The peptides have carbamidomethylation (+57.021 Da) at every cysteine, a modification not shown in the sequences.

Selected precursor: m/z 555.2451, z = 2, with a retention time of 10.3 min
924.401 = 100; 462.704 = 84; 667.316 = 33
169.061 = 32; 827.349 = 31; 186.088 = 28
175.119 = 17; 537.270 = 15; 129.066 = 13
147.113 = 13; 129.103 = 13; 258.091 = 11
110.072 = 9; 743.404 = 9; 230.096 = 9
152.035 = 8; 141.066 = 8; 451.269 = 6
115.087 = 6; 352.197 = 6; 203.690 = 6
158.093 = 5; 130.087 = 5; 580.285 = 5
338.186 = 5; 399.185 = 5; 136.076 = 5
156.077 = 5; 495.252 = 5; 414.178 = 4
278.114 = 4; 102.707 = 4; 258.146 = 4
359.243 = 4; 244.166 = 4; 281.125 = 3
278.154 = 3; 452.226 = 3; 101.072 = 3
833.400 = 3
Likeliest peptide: GQPCSQNYR (firm, 99%)
Mods: only the fixed ones | Chemical formula: C44H68N16O16S | Backbone bonds with an ion: 7 of 8 | Protein: Inorganic pyrophosphatase 2, mitochondrial (PPA2, Q9H2U2) | Organism: Homo sapiens | Observed mass: 1108.476 Da | Order not shown by the fragments: G1-Q2
Fragment matches:
immonium Q 101.072
immonium Y 136.076
a2+ 158.093
b2-NH3+ 169.061
y1+ 175.119
b2+ 186.088
internal PC-CO 230.096
internal PC 258.091
internal NY 278.114
y2+ 338.186
y6++ 414.178
y3+ 452.226
y7++ 462.704
y4+ 580.285
y5+ 667.316
y6+ 827.349
y7+ 924.401

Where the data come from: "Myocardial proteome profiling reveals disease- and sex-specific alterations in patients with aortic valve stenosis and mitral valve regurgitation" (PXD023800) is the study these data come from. The biological source of the sample is Homo sapiens. The sample: run type: pooled QC; method: Q Exactive HF-X, label-free data-dependent acquisition, unfractionated. Digestion of the proteins employed trypsin. For these spectra the fragmentation method was HCD.